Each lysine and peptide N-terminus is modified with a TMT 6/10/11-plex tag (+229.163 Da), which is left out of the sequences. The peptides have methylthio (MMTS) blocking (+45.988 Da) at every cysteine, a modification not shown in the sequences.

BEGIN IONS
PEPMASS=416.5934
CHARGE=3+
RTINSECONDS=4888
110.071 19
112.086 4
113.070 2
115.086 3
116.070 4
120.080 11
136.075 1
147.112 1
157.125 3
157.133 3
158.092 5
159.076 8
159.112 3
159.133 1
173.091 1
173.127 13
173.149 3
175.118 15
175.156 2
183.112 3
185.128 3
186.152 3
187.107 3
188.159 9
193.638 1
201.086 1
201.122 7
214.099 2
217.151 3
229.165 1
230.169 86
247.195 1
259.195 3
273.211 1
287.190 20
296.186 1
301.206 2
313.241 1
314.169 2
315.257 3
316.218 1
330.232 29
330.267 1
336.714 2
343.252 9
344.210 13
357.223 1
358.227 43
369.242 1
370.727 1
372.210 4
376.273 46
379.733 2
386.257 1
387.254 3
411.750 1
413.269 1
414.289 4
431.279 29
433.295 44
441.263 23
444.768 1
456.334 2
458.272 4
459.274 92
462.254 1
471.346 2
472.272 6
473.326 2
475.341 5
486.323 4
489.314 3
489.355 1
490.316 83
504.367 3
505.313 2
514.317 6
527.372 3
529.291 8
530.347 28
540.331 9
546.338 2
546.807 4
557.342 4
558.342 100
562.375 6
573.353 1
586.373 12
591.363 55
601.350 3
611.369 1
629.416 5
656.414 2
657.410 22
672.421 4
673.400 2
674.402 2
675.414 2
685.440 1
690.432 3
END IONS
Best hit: GATVVTGGK
Confidence: 99%
Lower-ranked matches: n/a
Modified residues: only the fixed ones
Theoretical neutral mass: 1246.7651 Da
Intensity explained: 76%
Cleavages seen: 8 of 8
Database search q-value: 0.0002
What each peak is: internal-TG (159.076) | internal-AT (173.091) | internal-TV-CO (173.127) | internal-TV-H2O (183.112) | internal-TV (201.122) | y2²⁺ (217.151) | whole tag (230.169) | a1 (259.195) | b1 (287.190) | y4²⁺ (296.186) | a2 (330.232) | y5-H2O²⁺ (336.714) | b2 (358.227) | y1 (376.273) | a3 (431.279) | y2 (433.295) | b3-H2O (441.263) | b3 (459.274) | y3 (490.316) | a4 (530.347) | b4-H2O (540.331) | b4 (558.342) | y4-H2O (573.353) | y4 (591.363) | a5 (629.416) | b5 (657.410) | y5-H2O (672.421) | y5-NH3 (673.400) | y5 (690.432)

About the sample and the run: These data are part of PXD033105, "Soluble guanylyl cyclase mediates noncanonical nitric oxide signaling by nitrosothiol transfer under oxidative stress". Species in the dataset: Mus musculus and Rattus norvegicus. The peptides come from proteins digested with trypsin. Acquired on Q Exactive HF.